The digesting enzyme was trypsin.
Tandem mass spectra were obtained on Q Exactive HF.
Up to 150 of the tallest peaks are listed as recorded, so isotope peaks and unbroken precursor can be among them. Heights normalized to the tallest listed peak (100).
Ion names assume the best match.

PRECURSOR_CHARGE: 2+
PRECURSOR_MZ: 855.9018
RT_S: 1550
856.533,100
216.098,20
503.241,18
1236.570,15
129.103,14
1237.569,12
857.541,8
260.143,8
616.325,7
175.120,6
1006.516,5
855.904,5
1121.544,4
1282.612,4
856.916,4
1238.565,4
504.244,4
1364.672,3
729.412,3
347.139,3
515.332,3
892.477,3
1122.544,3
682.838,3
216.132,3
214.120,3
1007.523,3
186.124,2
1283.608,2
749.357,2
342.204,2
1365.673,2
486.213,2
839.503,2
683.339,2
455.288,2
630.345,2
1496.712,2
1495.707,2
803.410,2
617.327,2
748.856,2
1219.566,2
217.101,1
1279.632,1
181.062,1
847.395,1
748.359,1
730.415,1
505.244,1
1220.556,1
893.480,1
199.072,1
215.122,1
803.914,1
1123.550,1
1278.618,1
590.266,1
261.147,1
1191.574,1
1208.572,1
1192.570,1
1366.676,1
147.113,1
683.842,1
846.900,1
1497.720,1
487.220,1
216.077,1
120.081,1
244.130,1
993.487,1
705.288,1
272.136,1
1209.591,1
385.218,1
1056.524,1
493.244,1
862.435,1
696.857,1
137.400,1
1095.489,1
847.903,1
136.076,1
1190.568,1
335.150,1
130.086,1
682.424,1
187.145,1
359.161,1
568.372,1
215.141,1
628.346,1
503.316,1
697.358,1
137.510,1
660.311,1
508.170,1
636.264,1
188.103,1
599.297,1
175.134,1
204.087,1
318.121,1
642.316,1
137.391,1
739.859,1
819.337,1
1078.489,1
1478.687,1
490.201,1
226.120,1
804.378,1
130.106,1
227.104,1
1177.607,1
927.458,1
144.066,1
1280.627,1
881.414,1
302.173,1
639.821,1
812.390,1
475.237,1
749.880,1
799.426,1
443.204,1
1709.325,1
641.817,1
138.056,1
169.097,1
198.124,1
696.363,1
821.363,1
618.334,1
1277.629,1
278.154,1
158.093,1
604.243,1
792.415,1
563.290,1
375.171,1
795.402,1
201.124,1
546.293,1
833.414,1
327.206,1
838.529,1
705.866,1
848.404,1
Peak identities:
175.120,y1 +R
335.150,y2 +C(cam)
503.241,y4 +PA
616.325,y5 +L
1121.544,y9
1236.570,y10 +D
1364.672,y11 +K
682.838,y11^2
1495.707,y12 +M
748.359,y12^2
812.390,y13^2 +Q
216.098,b2 +SQ
347.139,b3 +M
475.237,b4 +K
590.266,b5 +D
1095.489,b9
1208.572,b10 +L
158.093,y1-17
318.121,y2-17
486.213,y4-17
599.297,y5-17
1478.687,y12-17
199.072,b2-17
490.201,b8-17^2
188.103,a2
846.900,prec-18^2
847.395,prec-17^2
855.904,prec^2
169.097,int(PA)
244.130,int(KD)
260.143,int(MK)
375.171,int(MKD)
487.220,int(KDEN)
136.076,Imm-Y
217.101,b2 isotope
261.147,int(MK) isotope
504.244,y4 isotope
505.244,y4 2nd isotope
617.327,y5 isotope
618.334,y5 2nd isotope
683.339,y11^2 isotope
683.842,y11^2 2nd isotope
748.856,y12^2 isotope
749.357,y12^2 2nd isotope
847.903,prec-17^2 isotope
848.404,prec-17^2 2nd isotope
1122.544,y9 isotope
1123.550,y9 2nd isotope
1237.569,y10 isotope
1238.565,y10 2nd isotope
1365.673,y11 isotope
1366.676,y11 2nd isotope
1496.712,y12 isotope
1497.720,y12 2nd isotope
Assignment: SQMKDENYVLPAC(cam)R (confidence 55%) / SQMKEDNYVLPAC(cam)R (confidence 20%)
Precursor neutral mass: 1709.789 Da